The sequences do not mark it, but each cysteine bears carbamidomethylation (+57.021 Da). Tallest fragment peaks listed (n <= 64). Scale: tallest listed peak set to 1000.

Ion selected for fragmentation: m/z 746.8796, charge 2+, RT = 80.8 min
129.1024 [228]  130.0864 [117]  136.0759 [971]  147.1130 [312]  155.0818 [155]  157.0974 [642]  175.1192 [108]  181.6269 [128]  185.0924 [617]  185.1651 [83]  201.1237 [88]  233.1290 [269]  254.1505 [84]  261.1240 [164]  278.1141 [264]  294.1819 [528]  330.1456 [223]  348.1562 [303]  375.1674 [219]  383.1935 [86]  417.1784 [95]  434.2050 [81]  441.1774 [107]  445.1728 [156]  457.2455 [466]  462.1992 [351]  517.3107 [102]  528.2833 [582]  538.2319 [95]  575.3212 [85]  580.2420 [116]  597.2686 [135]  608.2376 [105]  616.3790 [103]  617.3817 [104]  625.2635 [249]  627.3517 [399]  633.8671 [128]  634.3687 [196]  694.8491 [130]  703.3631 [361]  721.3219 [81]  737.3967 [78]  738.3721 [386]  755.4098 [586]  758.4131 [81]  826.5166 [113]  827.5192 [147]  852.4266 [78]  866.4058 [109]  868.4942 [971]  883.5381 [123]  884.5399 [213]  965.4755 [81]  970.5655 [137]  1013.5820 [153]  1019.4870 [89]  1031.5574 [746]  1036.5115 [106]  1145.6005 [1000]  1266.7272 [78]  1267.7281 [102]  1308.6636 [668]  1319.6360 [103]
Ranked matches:
- SPYNYLQVAYFK (prob. 99%)
Modified residues: none
Chemical formula: C73H101N15O19
Precursor error: +3.2 ppm
Intensity explained: 81%
Bonds covered: 11 of 11
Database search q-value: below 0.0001
Precursor neutral mass: 1491.745 Da
Order not fixed by the main ion series: none
Fragment ions: 147.1130 [y1], 294.1819 [y2], 457.2455 [y3], 528.2833 [y4], 627.3517 [y5], 755.4098 [y6], 868.4942 [y7], 1031.5574 [y8], 1145.6005 [y9], 1308.6636 [y10], 703.3631 [y11²⁺], 185.0924 [b2], 348.1562 [b3], 462.1992 [b4], 625.2635 [b5], 866.4058 [b7], 965.4755 [b8], 1036.5115 [b9], 129.1024 [y1-H2O], 130.0864 [y1-NH3], 694.8491 [y11-NH3²⁺], 330.1456 [b3-H2O], 445.1728 [b4-NH3], 608.2376 [b5-NH3], 721.3219 [b6-NH3], 1019.4870 [b9-NH3], 157.0974 [a2], 434.2050 [a4], 597.2686 [a5], 738.3721 [p-NH3²⁺], 233.1290 [internal-PY-CO], 261.1240 [internal-PY], 278.1141 [internal-YN], 375.1674 [internal-PYN], 441.1774 [internal-YNY], 538.2319 [internal-PYNY], 136.0759 [immonium Y]

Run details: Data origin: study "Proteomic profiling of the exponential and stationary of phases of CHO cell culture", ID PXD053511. This sample is of Cricetulus griseus origin. Sample conditions: strain: CHO-K1GS (non-antibody producing); material: cell pellet; medium: CD FortiCHO with 4 mM L-glutamine; treatment: cycloheximide before harvest; dose: 100 µg/ml for 5 min; time: 96 h (exponential phase). The protease here was trypsin. Data were collected with HCD fragmentation on Orbitrap Eclipse.